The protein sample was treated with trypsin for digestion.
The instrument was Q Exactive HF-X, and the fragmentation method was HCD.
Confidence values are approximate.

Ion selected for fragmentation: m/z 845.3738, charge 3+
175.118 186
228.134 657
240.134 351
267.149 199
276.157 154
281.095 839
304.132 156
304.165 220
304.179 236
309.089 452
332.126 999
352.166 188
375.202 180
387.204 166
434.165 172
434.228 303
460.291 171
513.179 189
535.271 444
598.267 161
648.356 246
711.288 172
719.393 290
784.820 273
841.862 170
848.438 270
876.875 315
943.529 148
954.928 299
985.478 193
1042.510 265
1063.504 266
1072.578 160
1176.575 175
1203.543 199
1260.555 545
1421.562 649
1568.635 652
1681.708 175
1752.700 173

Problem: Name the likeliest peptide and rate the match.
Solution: GLC[+58.0055]FFGVALFC[+58.0055]GC[+58.0055]GHEALTGTEK
Probability correct: 99%

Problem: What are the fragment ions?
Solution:
332.126: b3
281.095: internal C[+58.0055]F-CO
228.134: internal GVA
1568.635: y14
1421.562: y13
1260.555: y12
309.089: internal C[+58.0055]F
535.271: y5
876.875: y16++
434.228: y4
954.928: y18++
719.393: y7
784.820: y14++
848.438: y8
1042.510: y10
648.356: y6
304.165: internal FGV
1203.543: y11
985.478: y9
513.179: internal C[+58.0055]FFG
352.166: internal FFG
375.202: internal FGVA
1681.708: y15
711.288: y13++
304.132: a3
276.157: y2